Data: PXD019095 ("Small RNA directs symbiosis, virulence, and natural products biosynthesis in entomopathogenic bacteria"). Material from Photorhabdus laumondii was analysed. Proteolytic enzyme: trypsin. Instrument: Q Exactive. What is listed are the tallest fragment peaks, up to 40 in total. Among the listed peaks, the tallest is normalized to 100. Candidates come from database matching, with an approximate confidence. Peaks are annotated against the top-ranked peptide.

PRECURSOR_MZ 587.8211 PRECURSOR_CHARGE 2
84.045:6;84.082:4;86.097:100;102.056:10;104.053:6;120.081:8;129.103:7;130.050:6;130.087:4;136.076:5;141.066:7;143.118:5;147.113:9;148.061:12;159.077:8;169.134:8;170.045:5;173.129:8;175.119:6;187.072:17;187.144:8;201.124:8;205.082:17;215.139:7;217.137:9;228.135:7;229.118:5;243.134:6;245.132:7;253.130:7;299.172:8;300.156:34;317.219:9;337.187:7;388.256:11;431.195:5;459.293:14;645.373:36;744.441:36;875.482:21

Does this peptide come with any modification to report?
No, nothing to report.

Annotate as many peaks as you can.
147.11 (y1); 317.22 (y3); 388.26 (y4); 459.29 (y5); 645.37 (y6); 744.44 (y7); 875.48 (y8); 187.07 (b2); 300.16 (b3); 431.20 (b4); 129.10 (y1-18); 130.09 (y1-17); 159.08 (a2); 201.12 (internal DL-28); 217.14 (internal LM-28); 229.12 (internal DL); 245.13 (internal LM); 84.08 (imm(K-17)); 86.10 (imm(L/I)); 104.05 (imm(M))

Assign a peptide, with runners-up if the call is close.
ADLMVWAAGIK
Est. probability: 99%

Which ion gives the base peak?
The signal at m/z 86.097 is annotated imm(L/I): the immonium ion of leucine or isoleucine.

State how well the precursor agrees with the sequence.
Error +5.1 ppm vs. calculated m/z 587.8181.